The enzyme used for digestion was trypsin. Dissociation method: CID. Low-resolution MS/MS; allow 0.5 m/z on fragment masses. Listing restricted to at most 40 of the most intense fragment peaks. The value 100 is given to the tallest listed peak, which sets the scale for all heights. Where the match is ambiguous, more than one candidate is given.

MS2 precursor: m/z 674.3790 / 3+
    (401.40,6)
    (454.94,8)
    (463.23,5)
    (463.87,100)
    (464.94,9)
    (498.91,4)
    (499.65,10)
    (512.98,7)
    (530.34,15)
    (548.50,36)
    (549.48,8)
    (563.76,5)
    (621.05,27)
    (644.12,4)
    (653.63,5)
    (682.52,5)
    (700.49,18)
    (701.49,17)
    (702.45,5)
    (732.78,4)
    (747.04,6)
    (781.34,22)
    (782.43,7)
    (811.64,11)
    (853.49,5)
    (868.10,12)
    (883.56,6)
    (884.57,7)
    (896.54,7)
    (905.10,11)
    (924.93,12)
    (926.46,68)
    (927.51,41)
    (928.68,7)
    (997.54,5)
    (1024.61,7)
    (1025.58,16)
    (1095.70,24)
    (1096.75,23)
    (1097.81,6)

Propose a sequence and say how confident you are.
{"VIIDQIVDQAPEGLELLR": "confident"}

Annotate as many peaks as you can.
401.40 is y3; 530.34 is y4; 700.49 is y6; 926.46 is y8; 463.87 is y8^2; 997.54 is y9; 499.65 is y9^2; 621.05 is y11^2; 905.10 is y16^2; 896.54 is b8; 1024.61 is b9; 512.98 is b9^2; 1095.70 is b10; 548.50 is b10^2; 927.51 is y8 13C

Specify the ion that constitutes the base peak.
The peak at m/z 463.87 is assigned to y8^2, which represents the last 8 residues (PEGLELLR), charge 2+.

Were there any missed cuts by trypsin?
Count: 0.

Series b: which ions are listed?
b8, b9 and b10.

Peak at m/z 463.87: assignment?
The peak at m/z 463.87 is assigned to y8^2, which represents the last 8 residues (PEGLELLR), charge 2+.